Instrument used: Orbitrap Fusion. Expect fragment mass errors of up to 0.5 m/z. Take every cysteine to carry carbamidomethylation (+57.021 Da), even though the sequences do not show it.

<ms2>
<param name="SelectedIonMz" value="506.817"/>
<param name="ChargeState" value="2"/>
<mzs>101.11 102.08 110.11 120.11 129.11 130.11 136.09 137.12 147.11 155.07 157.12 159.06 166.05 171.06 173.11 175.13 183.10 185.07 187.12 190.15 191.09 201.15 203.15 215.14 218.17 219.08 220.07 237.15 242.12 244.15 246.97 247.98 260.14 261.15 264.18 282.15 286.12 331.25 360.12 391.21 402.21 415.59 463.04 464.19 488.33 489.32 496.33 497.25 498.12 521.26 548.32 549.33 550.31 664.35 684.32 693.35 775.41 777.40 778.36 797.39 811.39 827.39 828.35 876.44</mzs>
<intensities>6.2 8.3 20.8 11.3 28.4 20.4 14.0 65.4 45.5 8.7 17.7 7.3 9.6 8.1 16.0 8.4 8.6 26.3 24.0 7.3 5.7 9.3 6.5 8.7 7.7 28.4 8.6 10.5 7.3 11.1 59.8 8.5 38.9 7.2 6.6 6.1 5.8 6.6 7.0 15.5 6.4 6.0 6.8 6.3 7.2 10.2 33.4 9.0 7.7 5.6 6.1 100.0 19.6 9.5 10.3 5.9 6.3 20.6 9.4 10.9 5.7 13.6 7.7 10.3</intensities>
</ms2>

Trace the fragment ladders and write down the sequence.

Converting the precursor at m/z 506.817 (2+) to neutral mass gives 1011.619 Da.

From a start of water plus a proton (19.018), the y ions read from the C-terminal end:
y? 185.07: +166.05 = a stretch that the mass alone does not identify
y? 282.15: +97.08 = P
y? 549.33: +267.18 = a stretch that the mass alone does not identify
y? 664.35: +115.02 = D
y? 777.40: +113.05 = L/I
y? 876.44: +99.04 = V
Mass difference, last y ion to MH+: 136.19 = a stretch that the mass alone does not identify

Putting the steps together: [136.19 Da]VLD[267.18 Da]P[166.05 Da]. This is not a full sequence. Mass does not tell L from I, so L stands for either.

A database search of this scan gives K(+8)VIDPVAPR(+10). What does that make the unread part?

K(+8) weighs 136.109, for the gap of 136.19.
PVA weighs 267.158, for the gap of 267.18.
R(+10) weighs 166.109, for the gap of 166.05.
The whole peptide comes to 1011.620 Da, against 1011.619 measured.

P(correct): 0.99
Ions assigned: 185.07 = y1, 282.15 = y2, 549.33 = y5, 664.35 = y6, 777.40 = y7, 876.44 = y8, 264.18 = y2-18, 218.17 = b2-18, 219.08 = b2-17, 331.25 = b3-18, 811.39 = b8-17, 550.31 = y5 iso1, 778.36 = y7 iso1